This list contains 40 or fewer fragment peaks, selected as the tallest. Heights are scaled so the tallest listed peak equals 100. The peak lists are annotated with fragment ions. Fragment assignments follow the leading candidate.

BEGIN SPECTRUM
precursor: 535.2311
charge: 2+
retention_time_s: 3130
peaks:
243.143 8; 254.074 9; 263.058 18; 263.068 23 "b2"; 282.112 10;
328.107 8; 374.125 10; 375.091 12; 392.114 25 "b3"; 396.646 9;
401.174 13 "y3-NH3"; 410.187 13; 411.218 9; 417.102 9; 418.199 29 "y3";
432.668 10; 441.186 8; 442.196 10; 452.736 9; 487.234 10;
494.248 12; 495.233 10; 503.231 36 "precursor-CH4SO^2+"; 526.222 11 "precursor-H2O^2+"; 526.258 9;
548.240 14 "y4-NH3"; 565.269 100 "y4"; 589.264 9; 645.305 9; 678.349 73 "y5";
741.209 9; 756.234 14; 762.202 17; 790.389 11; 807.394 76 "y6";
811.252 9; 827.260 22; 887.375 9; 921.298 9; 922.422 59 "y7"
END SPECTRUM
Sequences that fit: {"M(+15.99)DELFQDR": "99%"}
PTMs: oxidation on M1; Molecular formula: C44H68N12O17S; Error: -6.5 ppm; Intensity explained: 60%; Cleavages seen: 5 of 7; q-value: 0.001; From protein: Clusterin (CLU, P17697); Species: Bos taurus; Measured neutral mass: 1068.448 Da; Cleavage: one end was not made by the enzyme; Order taken from the database: Q6-R8

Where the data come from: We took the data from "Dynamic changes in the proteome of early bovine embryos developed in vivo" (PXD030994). Species: Bos taurus. Sample conditions: strain: Holstein (donor dams); material: pooled embryos; setting: developed in vivo; time: 8-12 cell stage. Proteins were subjected to digestion with trypsin. Instrument: timsTOF Pro.